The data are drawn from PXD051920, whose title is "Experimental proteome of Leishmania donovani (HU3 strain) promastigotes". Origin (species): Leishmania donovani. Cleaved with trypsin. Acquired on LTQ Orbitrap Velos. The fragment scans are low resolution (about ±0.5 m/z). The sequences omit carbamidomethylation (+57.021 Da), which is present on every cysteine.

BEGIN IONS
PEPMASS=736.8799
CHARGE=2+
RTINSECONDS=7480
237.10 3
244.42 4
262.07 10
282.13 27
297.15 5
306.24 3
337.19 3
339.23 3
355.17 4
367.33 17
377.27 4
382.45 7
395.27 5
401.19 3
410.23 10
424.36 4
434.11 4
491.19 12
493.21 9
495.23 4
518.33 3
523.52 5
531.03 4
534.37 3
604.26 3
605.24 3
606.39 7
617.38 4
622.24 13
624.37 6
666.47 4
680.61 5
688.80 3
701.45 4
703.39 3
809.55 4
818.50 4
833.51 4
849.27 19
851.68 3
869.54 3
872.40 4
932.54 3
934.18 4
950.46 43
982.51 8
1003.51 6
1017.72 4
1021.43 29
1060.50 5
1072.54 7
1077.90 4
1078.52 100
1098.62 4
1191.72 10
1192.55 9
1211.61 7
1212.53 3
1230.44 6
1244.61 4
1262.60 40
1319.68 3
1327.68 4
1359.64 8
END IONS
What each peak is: 262.07 y2 +DK; 434.11 y4 +GD; 491.19 y5 +G; 622.24 y6 +M; 849.27 y8 +LN; 950.46 y9 +T; 1021.43 y10 +A; 1078.52 y11 +G; 1191.72 y12 +L; 1262.60 y13 +A; 1359.64 y14 +P; 282.13 b3 +IPA; 395.27 b4 +L; 624.37 b7 +GAT; 982.51 b10 +LNM; 1211.61 b13 +GGD; 604.26 y6-H2O; 605.24 y6-NH3; 1003.51 y10-H2O; 1060.50 y11-H2O; 1244.61 y13-H2O; 606.39 b7-H2O; 833.51 b9-H2O; 367.33 a4; 424.36 a5; 495.23 a6; 1192.55 y12 iso1; 1212.53 b13 iso1
Candidate: IPALGATLNMGGDDK
Posterior probability: 99%
Alternative assignments: none
Modified residues: none
Calculated mass: 1471.7341 Da
Cleavages seen: 11 of 14
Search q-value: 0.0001
Precursor neutral mass: 1471.745 Da
Order not shown by the fragments: L8-N9, G12-D13, D14-K15